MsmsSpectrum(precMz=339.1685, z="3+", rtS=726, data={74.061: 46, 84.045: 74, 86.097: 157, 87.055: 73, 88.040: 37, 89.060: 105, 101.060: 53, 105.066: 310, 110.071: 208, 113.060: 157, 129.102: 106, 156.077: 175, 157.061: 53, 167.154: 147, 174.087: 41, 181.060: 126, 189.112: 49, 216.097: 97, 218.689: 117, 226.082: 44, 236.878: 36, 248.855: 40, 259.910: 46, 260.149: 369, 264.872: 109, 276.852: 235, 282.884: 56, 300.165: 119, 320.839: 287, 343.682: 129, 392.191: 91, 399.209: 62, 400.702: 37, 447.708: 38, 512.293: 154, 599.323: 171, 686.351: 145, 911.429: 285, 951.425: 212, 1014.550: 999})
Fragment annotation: immonium Q-NH3 84.045 | immonium L/I 86.097 | immonium N 87.055 | immonium H 110.071 | y1 156.077 | b2 216.097 | y5++ 300.165 | y6++ 343.682 | y7-NH3++ 392.191 | y3 399.209 | y7++ 400.702 | y4 512.293 | y5 599.323 | y6 686.351 | y8-NH3 911.429
Proposed sequence: SQNSSLRSH
Confidence in the match: confident, 99%
Modified residues: none; Molecular formula: C39H66N16O16; Error: -0.6 ppm; Share of listed intensity explained: 34%; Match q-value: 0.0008

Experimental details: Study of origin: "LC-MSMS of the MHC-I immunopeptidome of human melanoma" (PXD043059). Sample origin: Homo sapiens. Protease digestion: not performed. Data were collected on orbitrap.